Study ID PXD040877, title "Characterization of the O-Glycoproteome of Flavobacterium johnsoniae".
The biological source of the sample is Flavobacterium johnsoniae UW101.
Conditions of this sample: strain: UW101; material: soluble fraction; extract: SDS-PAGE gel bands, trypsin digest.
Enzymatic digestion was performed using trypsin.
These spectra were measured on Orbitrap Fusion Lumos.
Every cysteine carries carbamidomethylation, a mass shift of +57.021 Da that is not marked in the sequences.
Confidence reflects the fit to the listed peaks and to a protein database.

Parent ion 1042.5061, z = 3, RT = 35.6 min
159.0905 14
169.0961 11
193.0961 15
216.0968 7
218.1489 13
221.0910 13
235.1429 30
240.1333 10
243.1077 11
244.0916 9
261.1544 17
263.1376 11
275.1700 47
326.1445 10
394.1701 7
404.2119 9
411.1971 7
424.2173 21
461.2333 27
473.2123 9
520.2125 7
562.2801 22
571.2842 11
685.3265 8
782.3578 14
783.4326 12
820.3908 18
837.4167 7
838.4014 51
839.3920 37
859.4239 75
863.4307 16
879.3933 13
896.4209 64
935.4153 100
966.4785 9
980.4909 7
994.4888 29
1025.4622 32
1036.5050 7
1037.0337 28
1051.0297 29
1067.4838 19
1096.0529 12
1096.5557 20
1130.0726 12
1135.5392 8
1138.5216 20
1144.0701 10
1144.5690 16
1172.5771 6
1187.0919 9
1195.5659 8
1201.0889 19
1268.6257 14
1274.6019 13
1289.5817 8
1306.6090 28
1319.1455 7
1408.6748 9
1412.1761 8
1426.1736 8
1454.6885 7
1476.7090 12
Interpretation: GYVTNERN(deam)SIRPTLDVNGIWGGYTGEGAK (probable, 95%)
Mods: deamidation on N8
Share of listed intensity explained: 59%
Bonds covered: 16 of 28
Source protein: Peptidase subfamily M20A peptidase dimerisation domain protein (Fjoh_1360, A5FK78)
Location: 291-319
Residues the ladder does not order: G1-Y2, V3-R7, S9-I10, R11-D15, V16-N17, A28-K29
Peak assignments:
159.0905  W immonium
193.0961  a2
216.0968  int. TN
218.1489  y2
221.0910  b2
235.1429  int. YV-CO
244.0916  int. NE
263.1376  int. YV
275.1700  y3
404.2119  y4
461.2333  y5
562.2801  y6
782.3578  y8
820.3908  b7
839.3920  y9
859.4239  b15^2
935.4153  b8
994.4888  b18^2
1025.4622  y10
1036.5050  parent-H2O^3
1051.0297  b19^2
1096.0529  y21^2
1096.5557  y21^2 isotope
1135.5392  b10
1144.0701  b20^2
1144.5690  y22-H2O^2
1172.5771  b21^2
1195.5659  y12
1201.0889  b22^2
1274.6019  b11-NH3
1408.6748  y14
1426.1736  b26^2
1454.6885  b27^2